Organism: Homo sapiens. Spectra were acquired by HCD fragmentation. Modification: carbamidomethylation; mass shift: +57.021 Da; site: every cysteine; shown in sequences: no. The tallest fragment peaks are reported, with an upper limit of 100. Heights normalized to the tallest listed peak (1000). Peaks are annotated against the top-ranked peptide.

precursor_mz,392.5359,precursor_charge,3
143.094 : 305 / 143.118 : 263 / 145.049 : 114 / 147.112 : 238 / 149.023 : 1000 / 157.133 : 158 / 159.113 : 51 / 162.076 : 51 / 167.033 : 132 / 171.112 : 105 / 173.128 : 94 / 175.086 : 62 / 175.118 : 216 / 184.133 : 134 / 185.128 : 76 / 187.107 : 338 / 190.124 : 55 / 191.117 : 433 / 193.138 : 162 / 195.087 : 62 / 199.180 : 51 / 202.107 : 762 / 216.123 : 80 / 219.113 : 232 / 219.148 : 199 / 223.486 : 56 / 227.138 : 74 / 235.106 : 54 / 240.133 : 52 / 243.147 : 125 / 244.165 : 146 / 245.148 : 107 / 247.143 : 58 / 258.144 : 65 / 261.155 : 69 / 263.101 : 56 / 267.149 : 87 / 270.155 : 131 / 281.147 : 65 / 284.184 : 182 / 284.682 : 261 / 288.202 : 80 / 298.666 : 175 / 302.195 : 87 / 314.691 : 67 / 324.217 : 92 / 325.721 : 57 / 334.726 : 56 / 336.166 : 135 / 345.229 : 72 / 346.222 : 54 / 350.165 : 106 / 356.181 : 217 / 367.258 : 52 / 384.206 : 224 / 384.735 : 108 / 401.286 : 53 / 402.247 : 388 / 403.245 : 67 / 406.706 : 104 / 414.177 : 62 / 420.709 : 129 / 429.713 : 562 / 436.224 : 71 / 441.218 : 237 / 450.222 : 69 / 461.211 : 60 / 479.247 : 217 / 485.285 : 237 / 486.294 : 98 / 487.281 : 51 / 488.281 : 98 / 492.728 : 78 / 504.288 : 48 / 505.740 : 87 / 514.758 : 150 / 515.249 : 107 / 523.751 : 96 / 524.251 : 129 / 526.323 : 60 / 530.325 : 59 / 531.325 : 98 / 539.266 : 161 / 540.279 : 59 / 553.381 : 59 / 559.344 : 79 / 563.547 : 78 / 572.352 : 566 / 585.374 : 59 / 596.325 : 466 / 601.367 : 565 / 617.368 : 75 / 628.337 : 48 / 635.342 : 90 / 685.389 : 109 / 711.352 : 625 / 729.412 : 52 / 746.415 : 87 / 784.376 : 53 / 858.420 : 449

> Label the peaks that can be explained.
175.118 y1 +R | 288.202 y2 +I | 402.247 y4 +GG | 270.155 y5++ +H | 596.325 y6 +G | 298.666 y6++ | 711.352 y7 +D | 356.181 y7++ | 858.420 y8 +F | 429.713 y8++ | 479.247 y9++ +V | 219.113 b2 +FA | 420.709 y8-H2O++ | 191.117 a2

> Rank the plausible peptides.
FAVFDGHGGIR 99%